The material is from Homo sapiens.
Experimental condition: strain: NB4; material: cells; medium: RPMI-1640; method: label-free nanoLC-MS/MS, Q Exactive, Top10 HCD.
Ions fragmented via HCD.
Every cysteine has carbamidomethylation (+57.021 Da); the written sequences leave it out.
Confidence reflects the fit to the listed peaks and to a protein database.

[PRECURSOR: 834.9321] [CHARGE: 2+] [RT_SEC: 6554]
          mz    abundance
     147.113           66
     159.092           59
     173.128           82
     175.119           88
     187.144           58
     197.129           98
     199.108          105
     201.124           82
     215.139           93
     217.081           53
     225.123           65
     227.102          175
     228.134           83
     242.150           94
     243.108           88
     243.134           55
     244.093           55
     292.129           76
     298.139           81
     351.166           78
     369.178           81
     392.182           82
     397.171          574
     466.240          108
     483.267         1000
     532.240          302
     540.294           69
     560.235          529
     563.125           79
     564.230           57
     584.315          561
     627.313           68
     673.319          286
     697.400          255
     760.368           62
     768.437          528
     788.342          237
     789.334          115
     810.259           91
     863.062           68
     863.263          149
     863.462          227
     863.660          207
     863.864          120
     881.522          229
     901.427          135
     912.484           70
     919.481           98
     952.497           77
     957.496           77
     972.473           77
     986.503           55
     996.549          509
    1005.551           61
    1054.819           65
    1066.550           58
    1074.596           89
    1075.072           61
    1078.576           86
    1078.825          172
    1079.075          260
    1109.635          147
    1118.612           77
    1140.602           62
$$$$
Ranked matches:
1) (-17.03)-QIGDYLDIAITPPNR 99%
Modified residues: cyclisation to pyroglutamate on the N-terminus; Source protein: Histone deacetylase complex subunit SAP18 (SAP18, O00422); Protein positions: 128-142; Species: Homo sapiens; Neutral mass: 1667.850 Da; Residues the ladder does not order: Q1-I2, G3-D4, P12-N14
Annotation: 175.119: y1 | 483.267: y4 | 584.315: y5 | 697.400: y6 | 768.437: y7 | 881.522: y8 | 996.549: y9 | 1109.635: y10 | 225.123: b2 | 397.171: b4 | 560.235: b5 | 673.319: b6 | 788.342: b7 | 901.427: b8 | 972.473: b9 | 466.240: y4-NH3 | 197.129: a2 | 369.178: a4 | 532.240: a5 | 187.144: IT-CO internal | 199.108: TP internal | 215.139: IT internal | 392.182: DYL internal